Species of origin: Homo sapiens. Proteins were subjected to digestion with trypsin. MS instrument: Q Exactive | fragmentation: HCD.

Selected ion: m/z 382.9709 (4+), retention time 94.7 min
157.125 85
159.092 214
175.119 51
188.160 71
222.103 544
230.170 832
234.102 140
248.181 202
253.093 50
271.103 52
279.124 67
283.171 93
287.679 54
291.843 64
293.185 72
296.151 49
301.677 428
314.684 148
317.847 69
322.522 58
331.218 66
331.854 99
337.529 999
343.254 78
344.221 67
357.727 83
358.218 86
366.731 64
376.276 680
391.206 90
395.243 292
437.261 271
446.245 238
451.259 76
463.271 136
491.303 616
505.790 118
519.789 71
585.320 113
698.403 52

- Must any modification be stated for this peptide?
  Yes - a TMT 6/10/11-plex tag on the N-terminus and a TMT 6/10/11-plex tag on K8.

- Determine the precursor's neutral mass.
  (m/z − 1.00728) × 4 = 1527.854 Da.

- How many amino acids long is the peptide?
  Residue count: 8.

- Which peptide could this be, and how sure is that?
  * (+229.16)-TDRLWHDK(+229.16) (0.99)

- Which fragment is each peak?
  - 159.092: immonium W
- 230.170: whole tag
- 301.677: b3^2
- 314.684: y3^2
- 331.218: b1
- 358.218: b4^2
- 376.276: y1
- 446.245: b2
- 451.259: b5^2
- 491.303: y2
- 519.789: b6^2
- 585.320: b3-17
- 698.403: b4-17

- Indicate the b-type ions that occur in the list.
  b1, b2, b3, b4, b5 and b6.

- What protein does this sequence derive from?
  Gamma-tubulin complex component 3 (TUBGCP3, Q96CW5), residues 456 to 463.